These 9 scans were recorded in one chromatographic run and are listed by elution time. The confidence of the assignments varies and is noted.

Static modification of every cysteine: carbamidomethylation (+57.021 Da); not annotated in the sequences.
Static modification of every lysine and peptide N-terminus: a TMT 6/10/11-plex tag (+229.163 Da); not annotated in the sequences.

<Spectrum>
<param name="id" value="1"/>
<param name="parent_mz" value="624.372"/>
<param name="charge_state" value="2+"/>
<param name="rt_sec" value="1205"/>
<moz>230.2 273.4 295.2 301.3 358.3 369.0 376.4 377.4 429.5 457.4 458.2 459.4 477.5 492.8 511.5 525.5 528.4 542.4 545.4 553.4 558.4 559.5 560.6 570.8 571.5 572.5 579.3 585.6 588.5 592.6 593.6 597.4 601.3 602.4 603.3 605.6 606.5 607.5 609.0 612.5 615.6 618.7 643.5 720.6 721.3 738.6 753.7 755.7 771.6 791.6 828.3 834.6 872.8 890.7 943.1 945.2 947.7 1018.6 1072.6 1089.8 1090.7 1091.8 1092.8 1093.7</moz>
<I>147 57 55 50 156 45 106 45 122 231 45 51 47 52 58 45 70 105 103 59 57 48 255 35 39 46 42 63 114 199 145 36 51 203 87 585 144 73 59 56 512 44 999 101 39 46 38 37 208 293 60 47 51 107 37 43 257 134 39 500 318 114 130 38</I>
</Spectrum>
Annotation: 376.4 = y1, 477.5 = y2, 605.6 = y3, 720.6 = y4, 791.6 = y5, 890.7 = y6, 947.7 = y7, 301.3 = b1, 358.3 = b2, 457.4 = b3, 528.4 = b4, 643.5 = b5, 771.6 = b6, 459.4 = y2-H2O, 588.5 = y3-NH3, 753.7 = b6-H2O, 273.4 = a1, 429.5 = a3, 615.6 = precursor-H2O^2+, 606.5 = y3 iso1
Peptide: AGVADQTK
ID confidence: 99%
Calculated monoisotopic mass: 1246.7287 Da | Bond coverage: 7 of 7 | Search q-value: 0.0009 | Protein match: Electrogenic aspartate/glutamate antiporter SLC25A12, mitochondrial (Slc25a12, Q8BH59)

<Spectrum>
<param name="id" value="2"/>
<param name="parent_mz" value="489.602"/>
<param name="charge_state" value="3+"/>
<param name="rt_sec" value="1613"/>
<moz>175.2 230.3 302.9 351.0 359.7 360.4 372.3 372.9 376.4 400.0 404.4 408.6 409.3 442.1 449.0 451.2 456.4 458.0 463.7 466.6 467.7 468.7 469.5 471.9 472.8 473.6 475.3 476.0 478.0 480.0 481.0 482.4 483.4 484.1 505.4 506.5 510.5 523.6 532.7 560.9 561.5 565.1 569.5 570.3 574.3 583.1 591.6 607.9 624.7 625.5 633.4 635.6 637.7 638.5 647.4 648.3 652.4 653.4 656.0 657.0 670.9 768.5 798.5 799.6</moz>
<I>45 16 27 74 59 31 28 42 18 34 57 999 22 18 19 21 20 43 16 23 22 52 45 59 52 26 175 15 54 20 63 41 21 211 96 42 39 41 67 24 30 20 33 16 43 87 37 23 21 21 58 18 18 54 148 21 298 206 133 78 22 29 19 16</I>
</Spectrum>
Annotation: 175.2 = y1, 404.4 = y3, 505.4 = y4, 652.4 = y5, 408.6 = b5^2+, 583.1 = b8^2+, 484.1 = precursor-H2O^3+, 506.5 = y4 iso1
Peptide: RSLNDFTTQR
ID confidence: 99%
Calculated monoisotopic mass: 1465.7840 Da | Bond coverage: 5 of 9 | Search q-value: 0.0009 | Protein match: Myosin-6 (Myh6, Q02566)

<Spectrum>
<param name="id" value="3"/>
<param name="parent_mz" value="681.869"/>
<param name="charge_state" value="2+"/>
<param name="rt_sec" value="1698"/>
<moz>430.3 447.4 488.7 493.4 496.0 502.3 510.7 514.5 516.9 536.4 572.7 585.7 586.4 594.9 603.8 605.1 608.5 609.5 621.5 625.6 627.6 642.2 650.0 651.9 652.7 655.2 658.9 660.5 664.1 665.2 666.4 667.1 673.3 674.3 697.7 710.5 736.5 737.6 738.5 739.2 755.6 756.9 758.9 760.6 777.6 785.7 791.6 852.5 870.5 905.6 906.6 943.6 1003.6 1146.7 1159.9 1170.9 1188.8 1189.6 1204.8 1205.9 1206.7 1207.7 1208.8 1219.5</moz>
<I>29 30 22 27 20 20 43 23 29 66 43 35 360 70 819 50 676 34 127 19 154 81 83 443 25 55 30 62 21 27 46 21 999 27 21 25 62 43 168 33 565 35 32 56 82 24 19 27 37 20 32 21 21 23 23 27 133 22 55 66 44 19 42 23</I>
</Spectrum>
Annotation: none made
Peptide: none found

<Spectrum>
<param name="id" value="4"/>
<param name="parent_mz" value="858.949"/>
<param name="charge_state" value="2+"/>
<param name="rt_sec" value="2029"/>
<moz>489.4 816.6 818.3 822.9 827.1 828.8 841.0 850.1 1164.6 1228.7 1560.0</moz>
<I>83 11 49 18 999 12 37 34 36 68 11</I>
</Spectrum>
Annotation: 489.4 = y2, 1228.7 = b8, 850.1 = precursor-H2O^2+
Peptide: SYTQQM[Oxidation]EDLK
ID confidence: 50%

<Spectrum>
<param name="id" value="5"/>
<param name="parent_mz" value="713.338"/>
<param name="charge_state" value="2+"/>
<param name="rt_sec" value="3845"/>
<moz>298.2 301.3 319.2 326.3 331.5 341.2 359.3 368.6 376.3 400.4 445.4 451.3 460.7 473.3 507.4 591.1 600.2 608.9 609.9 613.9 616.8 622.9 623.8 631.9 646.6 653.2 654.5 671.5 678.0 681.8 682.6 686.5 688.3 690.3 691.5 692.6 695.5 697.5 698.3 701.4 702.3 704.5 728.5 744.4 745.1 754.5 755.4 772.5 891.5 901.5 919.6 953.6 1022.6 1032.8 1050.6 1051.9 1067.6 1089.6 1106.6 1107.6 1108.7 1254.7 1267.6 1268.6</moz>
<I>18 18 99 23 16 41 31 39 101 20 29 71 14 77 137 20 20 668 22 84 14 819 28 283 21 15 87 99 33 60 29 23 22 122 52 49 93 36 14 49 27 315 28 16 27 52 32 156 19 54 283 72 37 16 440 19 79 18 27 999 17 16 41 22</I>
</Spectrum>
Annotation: 319.2 = y2, 376.3 = y3, 507.4 = y4, 953.6 = y8, 1067.6 = y9, 359.3 = b1, 473.3 = b2, 671.5 = b4, 772.5 = b5, 919.6 = b6, 1050.6 = b7, 1107.6 = b8, 622.9 = b9^2+, 754.5 = b5-H2O, 901.5 = b6-H2O, 1089.6 = b8-H2O, 613.9 = b9-H2O^2+, 445.4 = a2, 654.5 = b4-NH3 or y5, 704.5 = precursor-H2O^2+, 1108.7 = b8 iso1
Peptide: ENPTTFMGHY
ID confidence: 99%
Calculated monoisotopic mass: 1424.6597 Da | Bond coverage: 8 of 9 | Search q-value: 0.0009 | Protein match: Albumin (Alb, P07724)

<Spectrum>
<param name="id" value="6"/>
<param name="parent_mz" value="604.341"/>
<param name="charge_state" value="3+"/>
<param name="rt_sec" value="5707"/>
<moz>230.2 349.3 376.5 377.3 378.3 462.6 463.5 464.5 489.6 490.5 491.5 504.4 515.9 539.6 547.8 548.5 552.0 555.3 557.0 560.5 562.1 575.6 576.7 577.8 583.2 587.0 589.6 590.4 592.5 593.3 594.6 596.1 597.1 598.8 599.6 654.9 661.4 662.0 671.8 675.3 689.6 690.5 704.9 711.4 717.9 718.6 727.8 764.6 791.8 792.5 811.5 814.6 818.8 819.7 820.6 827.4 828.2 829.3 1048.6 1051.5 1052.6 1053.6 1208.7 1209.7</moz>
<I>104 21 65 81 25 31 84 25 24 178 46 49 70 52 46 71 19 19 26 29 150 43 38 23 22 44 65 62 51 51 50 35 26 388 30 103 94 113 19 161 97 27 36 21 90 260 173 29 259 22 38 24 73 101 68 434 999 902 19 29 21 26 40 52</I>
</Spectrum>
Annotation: 376.5 = y1, 463.5 = y2, 711.4 = y4, 1208.7 = y9, 661.4 = y10^2+, 717.9 = y11^2+, 377.3 = b1, 490.5 = b2, 814.6 = b5, 675.3 = b10^2+, 349.3 = a1, 462.6 = a2, 575.6 = a3, 378.3 = b1 iso1, 464.5 = y2 iso1, 491.5 = b2 iso1
Peptide: FLIPNASQPESK and a sodium ion in place of a proton (+21.982 Da), position not fixed by the fragments
ID confidence: 40%

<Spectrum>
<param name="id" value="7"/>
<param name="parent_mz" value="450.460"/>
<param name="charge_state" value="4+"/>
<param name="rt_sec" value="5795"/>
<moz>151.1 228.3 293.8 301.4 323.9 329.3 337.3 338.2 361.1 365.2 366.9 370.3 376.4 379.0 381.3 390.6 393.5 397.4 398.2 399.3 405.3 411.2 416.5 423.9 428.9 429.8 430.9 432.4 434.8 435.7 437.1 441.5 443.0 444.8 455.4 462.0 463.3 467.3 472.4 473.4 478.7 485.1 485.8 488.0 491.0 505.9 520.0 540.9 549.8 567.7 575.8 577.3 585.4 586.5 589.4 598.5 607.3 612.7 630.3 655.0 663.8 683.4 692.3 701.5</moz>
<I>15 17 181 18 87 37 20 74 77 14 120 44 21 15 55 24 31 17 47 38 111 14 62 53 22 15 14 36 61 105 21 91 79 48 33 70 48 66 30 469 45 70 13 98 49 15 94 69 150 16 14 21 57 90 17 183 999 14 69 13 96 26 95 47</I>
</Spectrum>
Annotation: 338.2 = y2, 467.3 = y3, 630.3 = y4, 549.8 = y8^2+, 607.3 = y9^2+, 663.8 = y10^2+, 692.3 = y11^2+, 329.3 = b1, 416.5 = b2, 473.4 = b3, 586.5 = b4, 293.8 = b4^2+, 701.5 = b5, 434.8 = b6^2+, 520.0 = b8^2+, 585.4 = b9^2+, 598.5 = y9-H2O^2+, 455.4 = b3-H2O
Peptide: VSGLDEGLMYEYR + a calcium ion in place of two protons (+37.947 Da) (site open)
ID confidence: 90%
Protein match: Titin (Ttn, A2ASS6)

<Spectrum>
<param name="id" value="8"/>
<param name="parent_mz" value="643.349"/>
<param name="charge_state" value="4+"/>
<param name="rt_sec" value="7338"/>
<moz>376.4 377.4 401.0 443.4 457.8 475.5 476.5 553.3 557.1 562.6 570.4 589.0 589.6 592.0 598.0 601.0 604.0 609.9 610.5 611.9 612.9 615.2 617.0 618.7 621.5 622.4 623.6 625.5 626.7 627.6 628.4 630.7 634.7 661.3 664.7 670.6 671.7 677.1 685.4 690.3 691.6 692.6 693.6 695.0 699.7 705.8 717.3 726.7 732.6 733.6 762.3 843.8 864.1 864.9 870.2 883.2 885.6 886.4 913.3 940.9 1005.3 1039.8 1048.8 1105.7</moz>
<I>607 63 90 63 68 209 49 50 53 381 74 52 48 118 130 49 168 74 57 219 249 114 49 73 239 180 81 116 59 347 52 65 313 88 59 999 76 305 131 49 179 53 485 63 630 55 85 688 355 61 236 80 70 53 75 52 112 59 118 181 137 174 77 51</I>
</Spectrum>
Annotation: 376.4 = y1, 475.5 = y2, 562.6 = y3, 592.0 = y9^2+, 677.1 = y11^2+, 762.3 = y13^2+, 1105.7 = b8, 695.0 = b11^2+, 1005.3 = b17^2+, 1039.8 = b18-H2O^2+, 843.8 = y14^2+ or b14^2+, 885.6 = y6 or b6, 377.4 = y1 iso1, 476.5 = y2 iso1
Peptide: VLAENEYGIGLPAETAESVK + a sodium ion in place of a proton (+21.982 Da) (site open)
ID confidence: 40%

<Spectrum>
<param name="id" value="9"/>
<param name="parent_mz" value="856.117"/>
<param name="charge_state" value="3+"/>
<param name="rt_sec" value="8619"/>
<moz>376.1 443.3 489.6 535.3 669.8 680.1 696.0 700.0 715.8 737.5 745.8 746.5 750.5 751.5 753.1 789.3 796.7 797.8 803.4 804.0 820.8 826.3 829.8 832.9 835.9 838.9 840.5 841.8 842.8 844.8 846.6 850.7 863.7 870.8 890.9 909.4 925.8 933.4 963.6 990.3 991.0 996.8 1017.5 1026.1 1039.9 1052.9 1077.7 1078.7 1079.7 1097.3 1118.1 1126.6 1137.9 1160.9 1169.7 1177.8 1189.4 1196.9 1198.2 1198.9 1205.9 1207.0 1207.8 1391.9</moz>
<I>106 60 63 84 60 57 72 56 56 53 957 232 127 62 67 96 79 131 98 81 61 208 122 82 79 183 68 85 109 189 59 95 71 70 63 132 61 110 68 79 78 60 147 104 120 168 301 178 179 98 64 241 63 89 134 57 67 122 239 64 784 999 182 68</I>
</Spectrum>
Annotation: none made
Peptide: no peptide assigned

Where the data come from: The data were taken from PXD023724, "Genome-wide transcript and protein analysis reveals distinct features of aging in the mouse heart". The sample analysed here came from Mus musculus. Conditions of this sample: strain: Diversity Outbred; material: heart; mixed in run: 10 mice of ages 6, 12 and 18 months, both sexes. The protease used was trypsin. These are CID spectra acquired on Orbitrap Fusion. Fragment m/z values are accurate only to about 0.5.